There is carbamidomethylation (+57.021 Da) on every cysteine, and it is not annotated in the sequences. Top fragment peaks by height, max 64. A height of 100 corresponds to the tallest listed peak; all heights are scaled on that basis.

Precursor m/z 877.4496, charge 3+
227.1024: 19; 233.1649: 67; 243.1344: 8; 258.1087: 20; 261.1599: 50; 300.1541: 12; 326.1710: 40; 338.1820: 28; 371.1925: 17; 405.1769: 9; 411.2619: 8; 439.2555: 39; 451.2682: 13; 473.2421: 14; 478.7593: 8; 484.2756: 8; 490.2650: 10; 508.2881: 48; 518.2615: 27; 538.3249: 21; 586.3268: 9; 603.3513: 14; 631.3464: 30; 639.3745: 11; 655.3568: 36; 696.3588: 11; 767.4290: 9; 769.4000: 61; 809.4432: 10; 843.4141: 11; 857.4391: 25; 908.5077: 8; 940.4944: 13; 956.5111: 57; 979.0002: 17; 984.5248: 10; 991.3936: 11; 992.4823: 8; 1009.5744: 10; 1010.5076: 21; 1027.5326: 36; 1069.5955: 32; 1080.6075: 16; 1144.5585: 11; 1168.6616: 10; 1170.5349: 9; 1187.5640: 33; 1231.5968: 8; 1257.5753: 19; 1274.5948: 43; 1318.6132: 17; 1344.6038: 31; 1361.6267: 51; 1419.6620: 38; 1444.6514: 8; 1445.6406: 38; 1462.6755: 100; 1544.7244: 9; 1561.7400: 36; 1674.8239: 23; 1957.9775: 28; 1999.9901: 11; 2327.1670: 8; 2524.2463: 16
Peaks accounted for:
m/z 227.10: internal PE
m/z 233.16: a2
m/z 243.13: internal EL
m/z 258.11: internal AGE
m/z 261.16: b2
m/z 300.15: internal GEL
m/z 326.17: internal PEV
m/z 338.18: y2
m/z 371.19: internal AGEL
m/z 405.18: internal FAGE
m/z 439.26: internal LPEV
m/z 451.27: y3
m/z 490.27: a5
m/z 508.29: y4
m/z 518.26: b5
m/z 538.32: internal PEVLV
m/z 603.35: a6
m/z 631.35: b6
m/z 639.37: internal PEVLVT
m/z 655.36: y5
m/z 769.40: y6
m/z 857.44: b8
m/z 940.49: y7
m/z 956.51: b9
m/z 1010.51: y8-17
m/z 1027.53: y8
m/z 1069.60: b10
m/z 1168.66: b11
m/z 1170.53: y9-17
m/z 1187.56: y9
m/z 1257.58: y10-17
m/z 1274.59: y10
m/z 1344.60: y11-17
m/z 1361.63: y11
m/z 1445.64: y12-17
m/z 1462.68: y12
m/z 1544.72: y13-17
m/z 1561.74: y13
m/z 1674.82: y14
m/z 1957.98: b18-18
m/z 1999.99: y17
Peptide call: LFAGELPEVLVTSSCSK[Carbamyl]NFGLYR
Probability correct: 90%
Mass error: +2.3 ppm | Share of listed intensity explained: 81% | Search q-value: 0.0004 | Species: Pseudomonas aeruginosa | Observed mass: 2629.327 Da | Order taken from the database: L1-F2, A3-E5, P7-E8, Y22-R23

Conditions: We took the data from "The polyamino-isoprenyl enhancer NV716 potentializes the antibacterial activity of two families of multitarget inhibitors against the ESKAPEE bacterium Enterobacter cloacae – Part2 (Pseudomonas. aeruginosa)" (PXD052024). Species: Pseudomonas aeruginosa BWHPSA046. Digestion protease: trypsin. Recorded on Q Exactive Plus. Note that fragments of known charge are reported as if singly charged.